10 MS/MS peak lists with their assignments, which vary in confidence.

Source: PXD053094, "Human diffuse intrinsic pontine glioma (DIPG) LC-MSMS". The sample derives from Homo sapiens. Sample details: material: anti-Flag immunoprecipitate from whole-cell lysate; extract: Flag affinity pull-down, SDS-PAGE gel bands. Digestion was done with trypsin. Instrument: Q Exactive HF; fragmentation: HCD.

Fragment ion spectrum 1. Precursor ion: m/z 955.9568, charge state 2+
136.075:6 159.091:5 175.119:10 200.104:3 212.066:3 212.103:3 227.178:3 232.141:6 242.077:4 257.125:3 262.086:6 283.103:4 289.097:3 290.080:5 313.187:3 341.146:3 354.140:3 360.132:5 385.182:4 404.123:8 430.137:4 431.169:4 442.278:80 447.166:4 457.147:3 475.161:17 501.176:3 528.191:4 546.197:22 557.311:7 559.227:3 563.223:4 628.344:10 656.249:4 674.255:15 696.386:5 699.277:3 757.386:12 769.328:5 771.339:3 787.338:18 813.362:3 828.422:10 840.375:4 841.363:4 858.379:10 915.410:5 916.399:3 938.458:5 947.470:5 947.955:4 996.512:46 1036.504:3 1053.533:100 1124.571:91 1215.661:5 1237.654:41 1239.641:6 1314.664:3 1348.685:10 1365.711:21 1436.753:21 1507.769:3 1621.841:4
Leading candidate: unidentified

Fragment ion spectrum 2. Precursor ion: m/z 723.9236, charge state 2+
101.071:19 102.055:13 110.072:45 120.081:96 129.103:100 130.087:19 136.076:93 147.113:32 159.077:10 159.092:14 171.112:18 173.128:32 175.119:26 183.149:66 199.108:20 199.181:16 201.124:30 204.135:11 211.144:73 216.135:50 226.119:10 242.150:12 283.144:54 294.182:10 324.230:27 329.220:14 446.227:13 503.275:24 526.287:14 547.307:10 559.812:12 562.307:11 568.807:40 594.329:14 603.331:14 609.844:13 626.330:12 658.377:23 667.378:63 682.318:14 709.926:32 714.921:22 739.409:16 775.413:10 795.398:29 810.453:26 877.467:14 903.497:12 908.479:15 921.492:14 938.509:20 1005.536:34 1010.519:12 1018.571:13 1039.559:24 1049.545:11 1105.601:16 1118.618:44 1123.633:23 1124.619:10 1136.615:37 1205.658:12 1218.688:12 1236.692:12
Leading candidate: IPLLSDLTHQIS(-18.01)K (90%)
Peaks accounted for:
101.071 19 Q immonium
102.055 13 unknown
110.072 45 H immonium
120.081 96 unknown
129.103 100 y1-H2O
130.087 19 y1-NH3
136.076 93 unknown
147.113 32 y1
159.077 10 unknown
159.092 14 unknown
171.112 18 unknown
173.128 32 unknown
175.119 26 unknown
183.149 66 a2
199.108 20 y2-NH3
199.181 16 unknown
201.124 30 unknown
204.135 11 unknown
211.144 73 b2
216.135 50 y2
226.119 10 unknown
242.150 12 unknown
283.144 54 unknown
294.182 10 unknown
324.230 27 b3
329.220 14 y3
446.227 13 unknown
503.275 24 unknown
526.287 14 internal-PLLSD
547.307 10 unknown
559.812 12 b10 2+
562.307 11 y10 2+
568.807 40 unknown
594.329 14 y5
603.331 14 unknown
609.844 13 y11-H2O 2+
626.330 12 unknown
658.377 23 y12-H2O 2+
667.378 63 y12 2+
682.318 14 unknown
709.926 32 unknown
714.921 22 p-H2O 2+
739.409 16 unknown
775.413 10 unknown
795.398 29 unknown
810.453 26 unknown
877.467 14 unknown
903.497 12 unknown
908.479 15 unknown
921.492 14 unknown
938.509 20 unknown
1005.536 34 unknown
1010.519 12 y9
1018.571 13 unknown
1039.559 24 unknown
1049.545 11 unknown
1105.601 16 y10-H2O
1118.618 44 b10
1123.633 23 unknown
1124.619 10 unknown
1136.615 37 unknown
1205.658 12 unknown
1218.688 12 y11-H2O
1236.692 12 y11

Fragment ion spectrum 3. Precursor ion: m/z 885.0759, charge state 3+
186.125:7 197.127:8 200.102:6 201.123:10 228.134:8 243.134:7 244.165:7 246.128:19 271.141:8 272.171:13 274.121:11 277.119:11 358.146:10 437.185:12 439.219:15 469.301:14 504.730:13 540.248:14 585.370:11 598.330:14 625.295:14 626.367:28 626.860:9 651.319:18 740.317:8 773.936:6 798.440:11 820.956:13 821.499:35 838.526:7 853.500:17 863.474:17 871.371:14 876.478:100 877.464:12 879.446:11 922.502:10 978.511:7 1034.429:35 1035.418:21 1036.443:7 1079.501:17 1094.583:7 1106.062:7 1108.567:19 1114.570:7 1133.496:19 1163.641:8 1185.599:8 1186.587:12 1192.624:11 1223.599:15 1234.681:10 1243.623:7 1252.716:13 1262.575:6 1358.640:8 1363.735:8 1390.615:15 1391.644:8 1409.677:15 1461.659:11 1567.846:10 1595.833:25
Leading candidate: C(+71.04)VYITPMEALAEQVYMDWYEK (75%)
Peaks accounted for:
186.125 7 unknown
197.127 8 unknown
200.102 6 unknown
201.123 10 unknown
228.134 8 unknown
243.134 7 unknown
244.165 7 unknown
246.128 19 a2
271.141 8 unknown
272.171 13 unknown
274.121 11 b2
277.119 11 unknown
358.146 10 internal-PME
437.185 12 b3
439.219 15 y3
469.301 14 unknown
504.730 13 unknown
540.248 14 unknown
585.370 11 unknown
598.330 14 unknown
625.295 14 y4
626.367 28 unknown
626.860 9 unknown
651.319 18 b5
740.317 8 y5
773.936 6 unknown
798.440 11 unknown
820.956 13 unknown
821.499 35 unknown
838.526 7 unknown
853.500 17 unknown
863.474 17 unknown
871.371 14 y6
876.478 100 unknown
877.464 12 unknown
879.446 11 unknown
922.502 10 unknown
978.511 7 unknown
1034.429 35 y7
1035.418 21 unknown
1036.443 7 unknown
1079.501 17 b9
1094.583 7 unknown
1106.062 7 unknown
1108.567 19 unknown
1114.570 7 unknown
1133.496 19 y8
1163.641 8 unknown
1185.599 8 unknown
1186.587 12 unknown
1192.624 11 unknown
1223.599 15 unknown
1234.681 10 unknown
1243.623 7 unknown
1252.716 13 unknown
1262.575 6 unknown
1358.640 8 unknown
1363.735 8 unknown
1390.615 15 y10
1391.644 8 unknown
1409.677 15 unknown
1461.659 11 y11
1567.846 10 unknown
1595.833 25 unknown

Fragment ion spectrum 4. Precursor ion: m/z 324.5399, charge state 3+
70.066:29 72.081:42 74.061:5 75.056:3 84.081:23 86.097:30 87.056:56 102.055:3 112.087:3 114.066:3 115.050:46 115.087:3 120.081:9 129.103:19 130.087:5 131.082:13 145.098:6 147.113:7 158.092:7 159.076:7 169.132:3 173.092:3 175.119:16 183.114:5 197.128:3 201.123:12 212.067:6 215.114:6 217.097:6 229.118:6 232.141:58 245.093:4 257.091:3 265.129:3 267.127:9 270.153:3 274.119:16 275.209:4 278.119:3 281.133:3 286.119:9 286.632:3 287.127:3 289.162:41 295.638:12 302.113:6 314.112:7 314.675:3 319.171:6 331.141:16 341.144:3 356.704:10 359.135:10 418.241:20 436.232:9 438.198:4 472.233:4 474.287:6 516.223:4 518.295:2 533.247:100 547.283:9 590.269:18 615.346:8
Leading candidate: no confident match

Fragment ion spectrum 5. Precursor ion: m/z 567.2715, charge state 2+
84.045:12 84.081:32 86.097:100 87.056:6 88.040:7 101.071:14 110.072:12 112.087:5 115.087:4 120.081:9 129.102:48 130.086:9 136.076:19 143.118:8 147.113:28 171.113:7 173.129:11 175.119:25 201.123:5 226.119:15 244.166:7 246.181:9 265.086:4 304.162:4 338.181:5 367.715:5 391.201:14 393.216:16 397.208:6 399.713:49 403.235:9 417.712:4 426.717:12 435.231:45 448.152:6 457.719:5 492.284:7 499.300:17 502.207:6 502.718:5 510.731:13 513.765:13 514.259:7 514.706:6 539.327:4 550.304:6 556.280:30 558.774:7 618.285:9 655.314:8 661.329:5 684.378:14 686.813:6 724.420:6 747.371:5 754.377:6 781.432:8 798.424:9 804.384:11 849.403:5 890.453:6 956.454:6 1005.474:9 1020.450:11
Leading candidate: IC(+47.98)ANKYM(+15.99)VK (90%)
Peaks accounted for:
84.045 12 unknown
84.081 32 K-NH3 immonium
86.097 100 L/I immonium
87.056 6 N immonium
88.040 7 unknown
101.071 14 unknown
110.072 12 unknown
112.087 5 unknown
115.087 4 unknown
120.081 9 unknown
129.102 48 y1-H2O
130.086 9 y1-NH3
136.076 19 Y immonium
143.118 8 unknown
147.113 28 y1
171.113 7 unknown
173.129 11 unknown
175.119 25 unknown
201.123 5 unknown
226.119 15 unknown
244.166 7 unknown
246.181 9 y2
265.086 4 b2
304.162 4 unknown
338.181 5 unknown
367.715 5 y6-CH4SO 2+
391.201 14 y6-NH3 2+
393.216 16 y3
397.208 6 unknown
399.713 49 y6 2+
403.235 9 y7-CH4SO 2+
417.712 4 unknown
426.717 12 y7-NH3 2+
435.231 45 y7 2+
448.152 6 unknown
457.719 5 unknown
492.284 7 y4-CH4SO
499.300 17 unknown
502.207 6 unknown
502.718 5 unknown
510.731 13 y8 2+
513.765 13 unknown
514.259 7 unknown
514.706 6 unknown
539.327 4 unknown
550.304 6 unknown
556.280 30 y4
558.774 7 unknown
618.285 9 unknown
655.314 8 unknown
661.329 5 unknown
684.378 14 y5
686.813 6 unknown
724.420 6 unknown
747.371 5 unknown
754.377 6 unknown
781.432 8 unknown
798.424 9 y6
804.384 11 unknown
849.403 5 unknown
890.453 6 unknown
956.454 6 y8-CH4SO
1005.474 9 unknown
1020.450 11 y8

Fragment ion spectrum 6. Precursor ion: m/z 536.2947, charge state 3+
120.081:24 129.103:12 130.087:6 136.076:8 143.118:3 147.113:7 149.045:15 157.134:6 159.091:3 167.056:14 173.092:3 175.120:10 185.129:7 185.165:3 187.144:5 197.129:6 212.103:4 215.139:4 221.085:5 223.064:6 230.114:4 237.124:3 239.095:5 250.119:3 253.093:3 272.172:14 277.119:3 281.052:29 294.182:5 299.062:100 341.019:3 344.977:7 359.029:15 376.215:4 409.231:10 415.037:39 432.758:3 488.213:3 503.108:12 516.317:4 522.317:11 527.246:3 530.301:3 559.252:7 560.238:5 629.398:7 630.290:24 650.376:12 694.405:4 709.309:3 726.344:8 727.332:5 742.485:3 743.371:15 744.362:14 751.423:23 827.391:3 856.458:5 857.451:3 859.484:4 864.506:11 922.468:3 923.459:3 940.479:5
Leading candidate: QTFE(-18.01)AAILTQLHPR (40%); else QT(-18.01)FEAAILTQLHPR (5%)
Localization is not certain.
Peaks accounted for for the leading candidate:
120.081 24 F immonium
129.103 12 unknown
130.087 6 unknown
136.076 8 unknown
143.118 3 unknown
147.113 7 unknown
149.045 15 unknown
157.134 6 unknown
159.091 3 unknown
167.056 14 unknown
173.092 3 unknown
175.120 10 y1
185.129 7 unknown
185.165 3 unknown
187.144 5 unknown
197.129 6 unknown
212.103 4 b2-H2O
215.139 4 unknown
221.085 5 unknown
223.064 6 unknown
230.114 4 b2
237.124 3 unknown
239.095 5 unknown
250.119 3 unknown
253.093 3 unknown
272.172 14 y2
277.119 3 unknown
281.052 29 unknown
294.182 5 unknown
299.062 100 unknown
341.019 3 unknown
344.977 7 unknown
359.029 15 unknown
376.215 4 y6 2+
409.231 10 y3
415.037 39 unknown
432.758 3 y7 2+
488.213 3 b4
503.108 12 unknown
516.317 4 unknown
522.317 11 y4
527.246 3 unknown
530.301 3 unknown
559.252 7 b5
560.238 5 unknown
629.398 7 unknown
630.290 24 b6
650.376 12 y5
694.405 4 unknown
709.309 3 unknown
726.344 8 b7-NH3
727.332 5 unknown
742.485 3 unknown
743.371 15 b7
744.362 14 unknown
751.423 23 y6
827.391 3 unknown
856.458 5 b8
857.451 3 unknown
859.484 4 unknown
864.506 11 y7
922.468 3 unknown
923.459 3 unknown
940.479 5 b9-NH3

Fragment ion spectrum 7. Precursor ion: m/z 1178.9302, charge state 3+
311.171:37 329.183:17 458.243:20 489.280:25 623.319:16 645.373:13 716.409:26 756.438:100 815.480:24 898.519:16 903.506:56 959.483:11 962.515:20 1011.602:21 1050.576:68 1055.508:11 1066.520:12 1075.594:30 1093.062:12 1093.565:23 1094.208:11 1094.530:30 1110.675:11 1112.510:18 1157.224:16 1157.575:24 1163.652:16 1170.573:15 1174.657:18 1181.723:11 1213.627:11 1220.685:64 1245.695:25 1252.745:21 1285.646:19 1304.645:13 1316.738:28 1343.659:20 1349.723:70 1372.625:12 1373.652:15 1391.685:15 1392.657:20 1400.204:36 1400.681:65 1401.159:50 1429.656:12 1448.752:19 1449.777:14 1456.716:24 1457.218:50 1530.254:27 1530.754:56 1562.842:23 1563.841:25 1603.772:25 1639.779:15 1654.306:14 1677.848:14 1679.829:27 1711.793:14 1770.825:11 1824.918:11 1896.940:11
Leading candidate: NLTFFINDEQQGPIAFDNVEGLFFPAVSLNR with a sodium ion in place of a proton (+21.982 Da); the site is not settled (90%)
Peaks accounted for:
311.171 37 b3-H2O
329.183 17 b3
458.243 20 b4-H2O
489.280 25 y4
623.319 16 b5
645.373 13 unknown
716.409 26 unknown
756.438 100 y7
815.480 24 unknown
898.519 16 unknown
903.506 56 y8
959.483 11 unknown
962.515 20 unknown
1011.602 21 unknown
1050.576 68 y9
1055.508 11 unknown
1066.520 12 unknown
1075.594 30 unknown
1093.062 12 unknown
1093.565 23 unknown
1094.208 11 unknown
1094.530 30 unknown
1110.675 11 unknown
1112.510 18 unknown
1157.224 16 unknown
1157.575 24 unknown
1163.652 16 y10
1170.573 15 unknown
1174.657 18 unknown
1181.723 11 unknown
1213.627 11 unknown
1220.685 64 y11
1245.695 25 unknown
1252.745 21 unknown
1285.646 19 y23 2+
1304.645 13 unknown
1316.738 28 unknown
1343.659 20 unknown
1349.723 70 y12
1372.625 12 b11
1373.652 15 unknown
1391.685 15 unknown
1392.657 20 unknown
1400.204 36 unknown
1400.681 65 unknown
1401.159 50 unknown
1429.656 12 b12
1448.752 19 unknown
1449.777 14 unknown
1456.716 24 y26 2+
1457.218 50 y26 2+ 13C
1530.254 27 y27 2+
1530.754 56 y27 2+ 13C
1562.842 23 y14
1563.841 25 y14 13C
1603.772 25 y28 2+
1639.779 15 b14
1654.306 14 y29 2+
1677.848 14 y15
1679.829 27 unknown
1711.793 14 unknown
1770.825 11 unknown
1824.918 11 y16
1896.940 11 unknown

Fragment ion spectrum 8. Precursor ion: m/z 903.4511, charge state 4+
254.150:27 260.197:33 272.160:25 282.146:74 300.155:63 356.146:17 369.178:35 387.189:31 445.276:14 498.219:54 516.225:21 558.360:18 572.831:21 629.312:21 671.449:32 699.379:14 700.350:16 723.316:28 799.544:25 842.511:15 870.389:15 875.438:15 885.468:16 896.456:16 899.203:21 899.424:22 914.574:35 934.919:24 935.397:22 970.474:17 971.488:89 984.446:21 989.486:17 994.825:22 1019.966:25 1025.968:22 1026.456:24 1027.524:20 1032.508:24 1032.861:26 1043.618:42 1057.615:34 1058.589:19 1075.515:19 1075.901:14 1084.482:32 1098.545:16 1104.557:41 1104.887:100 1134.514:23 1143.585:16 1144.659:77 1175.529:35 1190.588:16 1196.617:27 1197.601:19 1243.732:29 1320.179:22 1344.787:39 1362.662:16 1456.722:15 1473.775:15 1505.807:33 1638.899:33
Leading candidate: ASVS(+79.97)ELAC(+57.02)IYSALILHDDEVTVTEDKINALIK (35%); else ASVSELAC(+57.02)IYS(+79.97)ALILHDDEVTVTEDKINALIK (20%); else AS(+79.97)VSELAC(+57.02)IYSALILHDDEVTVTEDKINALIK (15%); else ASVSELAC(+57.02)IY(+79.97)SALILHDDEVTVTEDKINALIK (10%)
Localization is not certain.
Peaks accounted for for the leading candidate:
254.150 27 internal-SAL-H2O
260.197 33 y2
272.160 25 internal-SAL
282.146 74 unknown
300.155 63 unknown
356.146 17 unknown
369.178 35 unknown
387.189 31 unknown
445.276 14 unknown
498.219 54 unknown
516.225 21 unknown
558.360 18 y5
572.831 21 y10 2+
629.312 21 unknown
671.449 32 y6
699.379 14 unknown
700.350 16 unknown
723.316 28 unknown
799.544 25 y7
842.511 15 unknown
870.389 15 unknown
875.438 15 unknown
885.468 16 unknown
896.456 16 unknown
899.203 21 p-NH3 4+
899.424 22 unknown
914.574 35 y8
934.919 24 unknown
935.397 22 unknown
970.474 17 unknown
971.488 89 unknown
984.446 21 unknown
989.486 17 unknown
994.825 22 unknown
1019.966 25 b18 2+
1025.968 22 unknown
1026.456 24 unknown
1027.524 20 unknown
1032.508 24 unknown
1032.861 26 unknown
1043.618 42 y9
1057.615 34 unknown
1058.589 19 unknown
1075.515 19 unknown
1075.901 14 unknown
1084.482 32 b19 2+
1098.545 16 unknown
1104.557 41 unknown
1104.887 100 unknown
1134.514 23 unknown
1143.585 16 unknown
1144.659 77 y10
1175.529 35 b21-H2O 2+
1190.588 16 unknown
1196.617 27 unknown
1197.601 19 unknown
1243.732 29 y11
1320.179 22 unknown
1344.787 39 y12
1362.662 16 unknown
1456.722 15 unknown
1473.775 15 unknown
1505.807 33 unknown
1638.899 33 unknown

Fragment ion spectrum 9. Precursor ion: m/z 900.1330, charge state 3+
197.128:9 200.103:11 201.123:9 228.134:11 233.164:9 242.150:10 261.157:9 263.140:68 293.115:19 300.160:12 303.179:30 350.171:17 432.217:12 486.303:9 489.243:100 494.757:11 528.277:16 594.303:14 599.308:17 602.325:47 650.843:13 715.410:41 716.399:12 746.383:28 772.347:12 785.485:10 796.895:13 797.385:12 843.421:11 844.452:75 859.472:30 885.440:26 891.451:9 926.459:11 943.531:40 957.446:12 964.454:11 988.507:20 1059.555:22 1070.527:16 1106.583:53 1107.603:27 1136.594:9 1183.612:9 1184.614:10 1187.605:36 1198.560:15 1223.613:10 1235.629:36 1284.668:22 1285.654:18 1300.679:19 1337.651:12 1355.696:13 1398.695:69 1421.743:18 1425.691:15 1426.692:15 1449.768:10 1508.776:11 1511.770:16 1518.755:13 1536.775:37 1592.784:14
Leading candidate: NK(+57.02)DIAFLEAQIYEYVEILGEQR (30%); else NKD(+57.02)IAFLEAQIYEYVEILGEQR (30%)
Localization is not certain.
Peaks accounted for for the leading candidate:
197.128 9 unknown
200.103 11 internal-AQ
201.123 9 unknown
228.134 11 unknown
233.164 9 internal-FL-CO
242.150 10 internal-QI
261.157 9 internal-FL
263.140 68 internal-YV
293.115 19 internal-YE
300.160 12 b5 2+
303.179 30 y2
350.171 17 unknown
432.217 12 y3
486.303 9 unknown
489.243 100 y4
494.757 11 b8 2+
528.277 16 b4
594.303 14 b10 2+
599.308 17 b5
602.325 47 y5
650.843 13 b11 2+
715.410 41 y6
716.399 12 unknown
746.383 28 b6
772.347 12 unknown
785.485 10 unknown
796.895 13 b13 2+
797.385 12 unknown
843.421 11 unknown
844.452 75 y7
859.472 30 b7
885.440 26 unknown
891.451 9 unknown
926.459 11 unknown
943.531 40 y8
957.446 12 unknown
964.454 11 unknown
988.507 20 b8
1059.555 22 b9
1070.527 16 unknown
1106.583 53 y9
1107.603 27 unknown
1136.594 9 unknown
1183.612 9 unknown
1184.614 10 unknown
1187.605 36 b10
1198.560 15 unknown
1223.613 10 unknown
1235.629 36 y10
1284.668 22 unknown
1285.654 18 unknown
1300.679 19 b11
1337.651 12 unknown
1355.696 13 unknown
1398.695 69 y11
1421.743 18 unknown
1425.691 15 unknown
1426.692 15 unknown
1449.768 10 unknown
1508.776 11 unknown
1511.770 16 y12
1518.755 13 unknown
1536.775 37 unknown
1592.784 14 b13

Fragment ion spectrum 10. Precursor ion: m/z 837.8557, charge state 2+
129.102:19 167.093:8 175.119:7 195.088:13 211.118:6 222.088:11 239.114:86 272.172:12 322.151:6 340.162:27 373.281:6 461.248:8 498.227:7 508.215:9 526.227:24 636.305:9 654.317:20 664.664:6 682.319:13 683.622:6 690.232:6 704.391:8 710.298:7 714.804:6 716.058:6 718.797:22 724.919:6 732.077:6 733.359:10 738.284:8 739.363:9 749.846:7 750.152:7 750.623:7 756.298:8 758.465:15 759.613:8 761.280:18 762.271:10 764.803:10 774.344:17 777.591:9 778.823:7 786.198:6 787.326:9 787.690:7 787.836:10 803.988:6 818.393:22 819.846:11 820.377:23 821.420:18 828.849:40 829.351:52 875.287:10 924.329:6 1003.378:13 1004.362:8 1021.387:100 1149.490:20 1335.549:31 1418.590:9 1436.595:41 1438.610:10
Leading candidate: THTGERPN(+0.98)AC(+57.02)ADC(+57.02)GK (70%)
Peaks accounted for:
129.102 19 y1-H2O
167.093 8 unknown
175.119 7 unknown
195.088 13 unknown
211.118 6 a2
222.088 11 unknown
239.114 86 b2
272.172 12 unknown
322.151 6 b3-H2O
340.162 27 b3
373.281 6 unknown
461.248 8 unknown
498.227 7 unknown
508.215 9 b5-H2O
526.227 24 b5
636.305 9 unknown
654.317 20 unknown
664.664 6 unknown
682.319 13 b6
683.622 6 unknown
690.232 6 unknown
704.391 8 unknown
710.298 7 y13-NH3 2+
714.804 6 unknown
716.058 6 unknown
718.797 22 y13 2+
724.919 6 unknown
732.077 6 unknown
733.359 10 unknown
738.284 8 unknown
739.363 9 unknown
749.846 7 unknown
750.152 7 unknown
750.623 7 unknown
756.298 8 b14-NH3 2+
758.465 15 unknown
759.613 8 unknown
761.280 18 unknown
762.271 10 unknown
764.803 10 b14 2+
774.344 17 unknown
777.591 9 unknown
778.823 7 y14-NH3 2+
786.198 6 unknown
787.326 9 y14 2+
787.690 7 unknown
787.836 10 unknown
803.988 6 unknown
818.393 22 unknown
819.846 11 unknown
820.377 23 unknown
821.420 18 unknown
828.849 40 p-H2O 2+
829.351 52 p-NH3 2+
875.287 10 unknown
924.329 6 unknown
1003.378 13 unknown
1004.362 8 unknown
1021.387 100 unknown
1149.490 20 y10
1335.549 31 y12
1418.590 9 y13-H2O
1436.595 41 y13
1438.610 10 unknown